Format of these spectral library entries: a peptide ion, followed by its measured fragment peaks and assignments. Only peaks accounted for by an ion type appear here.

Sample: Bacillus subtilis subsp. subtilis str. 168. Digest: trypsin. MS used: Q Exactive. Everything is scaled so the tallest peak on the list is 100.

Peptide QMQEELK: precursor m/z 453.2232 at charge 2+
101.071 33 a1
102.055 8 imm E
104.053 8 imm M
129.102 67 y1-H2O
130.086 61 y1-NH3
147.113 100 y1
232.111 6 a2
241.082 23 EE-H2O internal
242.096 21 b2-H2O
242.186 6 y2-H2O
243.079 14 b2-NH3
243.170 3 y2-NH3
258.107 12 QE internal
259.092 4 EE internal
260.106 10 b2
260.196 65 y2
369.139 8 QEE-H2O internal
371.138 13 b3-NH3
371.228 19 y3-H2O
387.150 10 QEE internal
389.238 14 y3
444.218 27 precursor-H2O 2+
499.198 12 b4-H2O
500.270 13 y4-H2O
518.283 26 y4
628.237 26 b5-H2O
628.330 6 y5-H2O
629.318 39 y5-NH3
646.345 22 y5
741.324 6 b6-H2O
777.377 7 y6
Match confidence: 0.99